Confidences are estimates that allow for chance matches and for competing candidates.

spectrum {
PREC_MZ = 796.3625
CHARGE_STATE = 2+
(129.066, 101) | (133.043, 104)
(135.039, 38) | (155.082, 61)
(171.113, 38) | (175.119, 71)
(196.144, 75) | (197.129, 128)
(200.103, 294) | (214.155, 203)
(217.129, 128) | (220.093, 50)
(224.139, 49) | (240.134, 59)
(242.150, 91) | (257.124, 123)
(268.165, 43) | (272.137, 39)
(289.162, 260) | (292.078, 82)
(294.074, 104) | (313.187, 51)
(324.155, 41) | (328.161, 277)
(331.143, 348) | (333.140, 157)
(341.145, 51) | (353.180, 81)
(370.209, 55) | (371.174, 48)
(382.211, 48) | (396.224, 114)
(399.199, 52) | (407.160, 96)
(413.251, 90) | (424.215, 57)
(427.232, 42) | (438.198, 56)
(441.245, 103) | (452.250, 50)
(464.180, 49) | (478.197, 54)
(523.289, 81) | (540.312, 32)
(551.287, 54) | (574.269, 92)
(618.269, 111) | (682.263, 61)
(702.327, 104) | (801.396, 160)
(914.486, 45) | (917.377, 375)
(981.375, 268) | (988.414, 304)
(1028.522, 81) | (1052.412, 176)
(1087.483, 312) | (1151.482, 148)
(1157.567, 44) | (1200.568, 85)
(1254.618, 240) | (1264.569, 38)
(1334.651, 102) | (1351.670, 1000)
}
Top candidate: AGAQIVAPSDM(ox)MDNR (55%) or AGAQIVAPSDMM(ox)DNR (40%)
The peaks do not settle the modification site.
Protein: Delta-aminolevulinic acid dehydratase (LOC118262986, A0A2H1WWZ8)
Position in protein: 165-179
Measured neutral mass: 1590.710 Da
Peak annotations, assuming the first:
129.066	b2+
175.119	y1+
200.103	b3+
257.124	int(GAQ)
268.165	int(VAP)
272.137	y2-NH3+
289.162	y2+
313.187	int(AQI)
328.161	b4+
370.209	int(GAQI)
413.251	a5+
424.215	b5-NH3+
441.245	b5+
523.289	b6-NH3+
540.312	b6+
618.269	y5-CH4SO+
682.263	y5+
917.377	y8-CH4SO+
981.375	y8+
988.414	y9-CH4SO+
1052.412	y9+
1087.483	y10-CH4SO+
1151.482	y10+
1200.568	y11-CH4SO+
1264.569	y11+

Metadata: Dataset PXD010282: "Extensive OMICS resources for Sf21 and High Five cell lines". The study's record names Spodoptera frugiperda and Trichoplusia ni. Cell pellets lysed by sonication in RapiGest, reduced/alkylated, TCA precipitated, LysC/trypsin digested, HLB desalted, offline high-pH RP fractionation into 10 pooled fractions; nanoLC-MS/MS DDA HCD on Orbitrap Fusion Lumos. Experimental condition: strain: Sf21; material: cells; extract: tryptic peptides, high pH reversed-phase prefractionated; method: MaxQuant Andromeda peak list, HCD FTMS. Digested with trypsin. The software merged each recognised isotope cluster into one peak at charge 1.